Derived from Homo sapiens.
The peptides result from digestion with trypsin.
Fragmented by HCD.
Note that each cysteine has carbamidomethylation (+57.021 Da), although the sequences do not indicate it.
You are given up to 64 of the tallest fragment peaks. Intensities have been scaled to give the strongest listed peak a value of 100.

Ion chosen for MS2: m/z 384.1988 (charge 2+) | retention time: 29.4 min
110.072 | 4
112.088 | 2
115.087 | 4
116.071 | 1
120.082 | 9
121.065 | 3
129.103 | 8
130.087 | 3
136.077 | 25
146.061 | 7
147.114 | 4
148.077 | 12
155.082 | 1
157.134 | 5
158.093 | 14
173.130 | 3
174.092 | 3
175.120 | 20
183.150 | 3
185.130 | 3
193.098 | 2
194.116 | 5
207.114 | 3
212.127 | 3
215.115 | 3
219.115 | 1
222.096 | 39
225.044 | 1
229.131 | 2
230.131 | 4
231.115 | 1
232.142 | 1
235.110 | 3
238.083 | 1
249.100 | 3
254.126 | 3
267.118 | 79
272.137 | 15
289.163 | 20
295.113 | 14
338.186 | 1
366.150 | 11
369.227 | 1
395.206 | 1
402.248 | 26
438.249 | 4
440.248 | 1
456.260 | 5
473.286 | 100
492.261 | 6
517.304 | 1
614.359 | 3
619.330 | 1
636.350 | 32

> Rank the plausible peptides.
1. MYAIGGR - very high, 99%

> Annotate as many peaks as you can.
175.120  y1
232.142  y2
289.163  y3
402.248  y4
473.286  y5
636.350  y6
295.113  b2
366.150  b3
158.093  y1-NH3
215.115  y2-NH3
272.137  y3-NH3
456.260  y5-NH3
267.118  a2
157.134  internal-AI-CO
185.130  internal-AI
207.114  internal-YA-CO
235.110  internal-YA
112.088  Imm-R-NH3
136.077  Imm-Y